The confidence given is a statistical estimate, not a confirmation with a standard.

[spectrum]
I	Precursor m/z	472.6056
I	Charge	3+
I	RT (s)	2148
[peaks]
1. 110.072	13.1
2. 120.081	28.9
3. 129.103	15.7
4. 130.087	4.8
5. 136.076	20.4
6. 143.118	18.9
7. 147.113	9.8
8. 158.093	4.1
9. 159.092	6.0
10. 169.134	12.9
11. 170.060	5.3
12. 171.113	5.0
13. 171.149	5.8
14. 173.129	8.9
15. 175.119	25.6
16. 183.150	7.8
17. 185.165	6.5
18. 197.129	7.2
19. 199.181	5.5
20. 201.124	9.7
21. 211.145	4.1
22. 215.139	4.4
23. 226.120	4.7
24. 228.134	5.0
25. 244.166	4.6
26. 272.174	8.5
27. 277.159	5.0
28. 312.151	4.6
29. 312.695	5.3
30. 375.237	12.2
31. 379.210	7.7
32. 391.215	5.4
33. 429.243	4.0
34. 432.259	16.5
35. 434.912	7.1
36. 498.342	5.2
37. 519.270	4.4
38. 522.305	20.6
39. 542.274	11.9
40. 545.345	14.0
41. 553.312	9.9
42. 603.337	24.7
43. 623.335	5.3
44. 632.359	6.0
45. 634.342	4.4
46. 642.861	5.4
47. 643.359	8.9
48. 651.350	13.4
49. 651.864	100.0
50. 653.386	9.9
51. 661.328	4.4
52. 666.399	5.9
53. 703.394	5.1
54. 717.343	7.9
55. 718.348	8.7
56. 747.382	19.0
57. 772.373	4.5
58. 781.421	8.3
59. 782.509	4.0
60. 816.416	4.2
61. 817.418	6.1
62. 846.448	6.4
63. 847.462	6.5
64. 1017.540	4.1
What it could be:
1. LPLRGEVEFTVR (99%)
PTMs: none
Chemical formula: C64H106N18O18
Calculated monoisotopic mass: 1414.7932 Da
Error: +1.2 ppm
Intensity explained: 41%
Bond coverage: 7 of 11
Neutral mass: 1414.795 Da
Labelled peaks: y(1) = 175.119; y(3) = 375.237; y(4) = 522.305; y(5) = 651.350; y(10)++ = 603.337; y(11)++ = 651.864; y(11)+++ = 434.912; b(2) = 211.145; b(6) = 666.399; y(1)-NH3 = 158.093; y(11)-H2O++ = 642.861; a(2) = 183.150; int. PLRGE = 553.312; imm. F = 120.081

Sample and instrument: Peptides were produced with trypsin as the protease. Instrument: Orbitrap Fusion Lumos (fragmentation by HCD).